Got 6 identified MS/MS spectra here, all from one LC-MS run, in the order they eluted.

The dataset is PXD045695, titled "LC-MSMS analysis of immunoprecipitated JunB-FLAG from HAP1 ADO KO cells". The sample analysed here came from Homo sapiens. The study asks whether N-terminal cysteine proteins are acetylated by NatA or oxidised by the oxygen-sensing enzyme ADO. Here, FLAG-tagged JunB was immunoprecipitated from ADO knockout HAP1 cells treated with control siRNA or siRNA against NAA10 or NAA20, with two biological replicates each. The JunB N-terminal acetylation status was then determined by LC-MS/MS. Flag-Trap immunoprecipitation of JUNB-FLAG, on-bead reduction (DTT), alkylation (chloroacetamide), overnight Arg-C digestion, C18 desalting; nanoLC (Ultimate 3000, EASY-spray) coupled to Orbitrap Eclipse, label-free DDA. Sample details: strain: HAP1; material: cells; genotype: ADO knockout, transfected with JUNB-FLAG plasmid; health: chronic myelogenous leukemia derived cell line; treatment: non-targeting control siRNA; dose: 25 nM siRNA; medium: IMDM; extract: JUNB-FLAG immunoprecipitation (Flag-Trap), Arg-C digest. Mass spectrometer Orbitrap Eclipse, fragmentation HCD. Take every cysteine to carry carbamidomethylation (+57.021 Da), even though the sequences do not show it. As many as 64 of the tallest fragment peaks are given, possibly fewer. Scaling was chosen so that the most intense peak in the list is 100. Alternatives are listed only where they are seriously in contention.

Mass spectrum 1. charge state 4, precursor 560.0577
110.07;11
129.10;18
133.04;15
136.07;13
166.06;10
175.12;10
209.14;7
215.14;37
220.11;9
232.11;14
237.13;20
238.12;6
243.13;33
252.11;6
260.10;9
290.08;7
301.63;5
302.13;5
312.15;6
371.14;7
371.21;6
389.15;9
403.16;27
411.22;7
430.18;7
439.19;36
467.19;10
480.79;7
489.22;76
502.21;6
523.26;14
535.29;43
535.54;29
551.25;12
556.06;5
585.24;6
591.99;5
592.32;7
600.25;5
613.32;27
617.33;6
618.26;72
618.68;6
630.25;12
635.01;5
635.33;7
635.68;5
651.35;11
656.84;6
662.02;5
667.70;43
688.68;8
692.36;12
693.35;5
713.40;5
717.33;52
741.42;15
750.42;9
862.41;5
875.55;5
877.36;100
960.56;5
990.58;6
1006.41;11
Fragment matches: 110.07 [imm(H)] | 175.12 [y1] | 209.14 [a2] | 237.13 [b2] | 243.13 [b6^3] | 371.21 [y6^2] | 535.29 [y18^4] | 535.54 [y18^4 isotope] | 613.32 [y5] | 618.68 [y16^3] | 656.84 [b11^2] | 667.70 [y17^3] | 692.36 [b12^2] | 741.42 [y6]
Sequence: VHFKNTRETAQAIKGMHIR
Conf.: 99%
Intensity explained: 27%
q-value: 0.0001

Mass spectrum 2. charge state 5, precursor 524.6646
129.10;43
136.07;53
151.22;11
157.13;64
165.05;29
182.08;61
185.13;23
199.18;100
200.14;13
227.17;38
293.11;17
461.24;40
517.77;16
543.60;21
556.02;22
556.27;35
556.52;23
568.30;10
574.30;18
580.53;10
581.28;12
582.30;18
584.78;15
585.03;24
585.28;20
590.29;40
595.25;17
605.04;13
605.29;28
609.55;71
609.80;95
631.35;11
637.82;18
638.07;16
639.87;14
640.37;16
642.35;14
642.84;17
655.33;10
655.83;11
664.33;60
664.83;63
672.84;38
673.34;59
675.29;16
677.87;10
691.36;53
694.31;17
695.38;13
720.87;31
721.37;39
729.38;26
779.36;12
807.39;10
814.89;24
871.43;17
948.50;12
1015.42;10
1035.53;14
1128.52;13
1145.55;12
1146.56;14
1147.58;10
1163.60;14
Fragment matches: 157.13 [a2] | 185.13 [b2] | 461.24 [y4] | 517.77 [y10^2] | 543.60 [y15^3] | 574.30 [y11^2] | 581.28 [y16^3] | 590.29 [y5] | 642.84 [y12^2] | 691.36 [y13^2] | 779.36 [b7] | 814.89 [y15^2] | 871.43 [y16^2]
Sequence: ALVDHENVISCPHLGASTKEAQSR
Conf.: 90%
Intensity explained: 21%
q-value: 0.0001

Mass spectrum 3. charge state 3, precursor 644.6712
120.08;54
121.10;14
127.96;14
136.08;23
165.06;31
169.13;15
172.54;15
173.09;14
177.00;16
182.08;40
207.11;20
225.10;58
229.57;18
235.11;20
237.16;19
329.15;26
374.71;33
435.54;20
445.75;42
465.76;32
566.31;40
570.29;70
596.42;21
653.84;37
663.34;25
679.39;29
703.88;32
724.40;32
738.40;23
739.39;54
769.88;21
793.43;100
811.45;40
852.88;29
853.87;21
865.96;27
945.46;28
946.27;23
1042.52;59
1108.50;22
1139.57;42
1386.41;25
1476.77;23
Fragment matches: 120.08 [imm(F)] | 136.08 [imm(Y)] | 182.08 [y1] | 207.11 [internal SF-CO] | 225.10 [b2] | 235.11 [internal SF] | 329.15 [y2] | 445.75 [b8^2] | 566.31 [b5] | 570.29 [y11^2] | 679.39 [b6] | 793.43 [b7] | 945.46 [y9] | 1042.52 [y10] | 1139.57 [y11]
Sequence: SHNKVLNPPGGKSSISFY
Conf.: 90%
Intensity explained: 48%
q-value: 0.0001

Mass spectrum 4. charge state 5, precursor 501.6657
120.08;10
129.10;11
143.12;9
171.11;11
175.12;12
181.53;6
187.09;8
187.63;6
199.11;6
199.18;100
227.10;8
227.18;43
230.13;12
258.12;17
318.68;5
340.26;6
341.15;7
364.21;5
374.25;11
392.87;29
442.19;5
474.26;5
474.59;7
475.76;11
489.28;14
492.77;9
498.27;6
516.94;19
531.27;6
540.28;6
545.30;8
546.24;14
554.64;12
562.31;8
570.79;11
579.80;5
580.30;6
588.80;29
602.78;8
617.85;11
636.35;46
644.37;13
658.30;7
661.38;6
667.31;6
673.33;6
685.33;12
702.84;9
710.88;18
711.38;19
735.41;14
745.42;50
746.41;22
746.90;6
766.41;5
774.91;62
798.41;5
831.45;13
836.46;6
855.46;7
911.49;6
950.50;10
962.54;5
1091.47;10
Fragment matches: 120.08 [imm(F)] | 175.12 [y1] | 187.63 [y3^2] | 199.18 [a2] | 227.18 [b2] | 318.68 [y5^2] | 374.25 [y3] | 489.28 [y4] | 636.35 [y5] | 766.41 [b8-NH3] | 911.49 [b9]
Sequence: LIGDAAKNQVAM[Oxidation]NPTNTIFDAKR
Conf.: 90%
Intensity explained: 29%
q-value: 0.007
Another precursor seems to contribute: LLLLGAGESGKSTIVKQMR (4+), giving 340.26 [b3] | 562.31 [y4] | 661.38 [y5] | 962.54 [y8]

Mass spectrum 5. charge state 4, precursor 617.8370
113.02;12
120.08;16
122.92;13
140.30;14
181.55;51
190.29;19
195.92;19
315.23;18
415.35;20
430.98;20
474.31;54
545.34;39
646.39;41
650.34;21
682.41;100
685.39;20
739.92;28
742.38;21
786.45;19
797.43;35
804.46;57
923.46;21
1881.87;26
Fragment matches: 120.08 [imm(F)] | 474.31 [y4] | 545.34 [y5] | 646.39 [y6] | 786.45 [y8-H2O] | 797.43 [b15^2] | 804.46 [y8]
Sequence: GVLHTFSPSPKLQNSASATALVSR
Conf.: 90%
Intensity explained: 38%
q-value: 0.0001

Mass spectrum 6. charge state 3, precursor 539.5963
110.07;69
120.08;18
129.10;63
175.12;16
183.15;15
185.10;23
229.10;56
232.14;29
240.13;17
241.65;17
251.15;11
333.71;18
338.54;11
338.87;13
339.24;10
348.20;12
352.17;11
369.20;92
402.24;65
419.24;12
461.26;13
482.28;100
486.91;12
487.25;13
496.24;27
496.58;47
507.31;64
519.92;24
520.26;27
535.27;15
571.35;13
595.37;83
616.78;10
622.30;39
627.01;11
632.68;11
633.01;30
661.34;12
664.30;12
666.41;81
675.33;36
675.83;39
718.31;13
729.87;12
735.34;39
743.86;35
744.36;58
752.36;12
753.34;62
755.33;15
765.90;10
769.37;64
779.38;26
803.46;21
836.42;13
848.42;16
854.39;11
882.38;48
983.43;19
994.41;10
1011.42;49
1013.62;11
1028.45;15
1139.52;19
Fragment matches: 120.08 [imm(F)] | 175.12 [y1] | 240.13 [b2-H2O] | 535.27 [y4] | 622.30 [y5] | 664.30 [b5] | 718.31 [b6-NH3] | 735.34 [b6] | 752.36 [y6-NH3] | 769.37 [y6] | 848.42 [b7]
Sequence: KEYENALFSCISR
Conf.: 90%
Intensity explained: 14%
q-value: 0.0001